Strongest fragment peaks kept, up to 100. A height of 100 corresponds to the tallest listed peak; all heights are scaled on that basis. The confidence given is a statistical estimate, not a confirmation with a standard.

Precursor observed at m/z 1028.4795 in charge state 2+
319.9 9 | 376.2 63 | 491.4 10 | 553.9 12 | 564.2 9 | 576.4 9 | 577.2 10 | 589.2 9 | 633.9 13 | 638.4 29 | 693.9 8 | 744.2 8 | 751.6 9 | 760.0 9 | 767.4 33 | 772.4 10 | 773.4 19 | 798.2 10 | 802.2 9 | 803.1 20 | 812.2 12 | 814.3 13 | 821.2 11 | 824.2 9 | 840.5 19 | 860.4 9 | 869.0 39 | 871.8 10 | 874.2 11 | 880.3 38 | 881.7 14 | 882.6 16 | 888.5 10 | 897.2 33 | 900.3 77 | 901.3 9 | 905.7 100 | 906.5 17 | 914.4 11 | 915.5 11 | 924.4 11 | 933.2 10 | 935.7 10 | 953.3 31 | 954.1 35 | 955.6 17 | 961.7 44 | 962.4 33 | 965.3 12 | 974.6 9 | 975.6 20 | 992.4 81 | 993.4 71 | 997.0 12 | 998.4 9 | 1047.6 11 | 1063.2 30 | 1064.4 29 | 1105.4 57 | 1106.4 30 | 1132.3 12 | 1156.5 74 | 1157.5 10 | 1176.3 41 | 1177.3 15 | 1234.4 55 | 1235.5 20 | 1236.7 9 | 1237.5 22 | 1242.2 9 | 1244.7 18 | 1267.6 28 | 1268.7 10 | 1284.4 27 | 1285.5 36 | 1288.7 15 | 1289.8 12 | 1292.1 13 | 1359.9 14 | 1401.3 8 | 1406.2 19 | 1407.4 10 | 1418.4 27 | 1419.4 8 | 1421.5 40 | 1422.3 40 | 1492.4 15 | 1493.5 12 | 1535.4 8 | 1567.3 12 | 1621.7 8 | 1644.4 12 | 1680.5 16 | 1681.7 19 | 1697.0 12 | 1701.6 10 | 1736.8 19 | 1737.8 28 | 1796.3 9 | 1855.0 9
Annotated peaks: y4 = 376.2, y6 = 638.4, y7 = 767.4, y8 = 880.3, y9 = 993.4, y10 = 1156.5, y11 = 1284.4, y12 = 1421.5, y14 = 1621.7, y15 = 1736.8, y15(2+) = 869.0, b4 = 564.2, b6 = 772.4, b7 = 900.3, b9 = 1176.3, b11 = 1418.4, b13 = 1680.5, b14 = 1737.8, a6 = 744.2, b7+i = 901.3, y10+i = 1157.5, b9+i = 1177.3, b11+i = 1419.4
Sequences that fit:
1. (+57.02)-YVDEAHQYILEFDGGSR (likely)
Measured neutral mass: 2054.944 Da

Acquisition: The sample under study is from Mus musculus. Experimental condition: material: heart ventricle lysate. Protein digestion was performed with trypsin. The peptide ions were fragmented by CID; the mass spectrometer was LTQ Orbitrap Discovery. Low-resolution MS/MS; allow 0.5 m/z on fragment masses.